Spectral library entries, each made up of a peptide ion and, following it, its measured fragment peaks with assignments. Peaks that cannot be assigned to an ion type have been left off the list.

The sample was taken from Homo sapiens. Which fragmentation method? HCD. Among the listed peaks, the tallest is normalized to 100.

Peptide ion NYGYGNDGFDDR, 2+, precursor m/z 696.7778
```text
136.076,"95" imm. Y
175.119,"78" y1
250.119,"98" a2
278.113,"80" b2
290.145,"37" y2
335.135,"27" b3
609.265,"62" y5
724.294,"12" y6
838.324,"12" y7
895.353,"59" y8
1058.404,"36" y9
1115.434,"100" y10
```
How sure: 99%

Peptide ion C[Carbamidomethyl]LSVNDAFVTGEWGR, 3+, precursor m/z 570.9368
```text
102.055,"13" imm. E
120.081,"100" imm. F
159.076,"9" int. TG
159.091,"12" imm. W
173.129,"14" int. LS-CO
175.119,"23" y1
201.124,"20" int. LS
219.113,"9" int. AF
246.128,"17" a2
274.122,"9" b2
418.219,"21" y3
547.260,"10" y4
604.285,"48" y5
689.295,"13" b6
705.332,"82" y6
760.328,"11" b7
804.401,"28" y7
951.462,"11" y8
```
How sure: 99%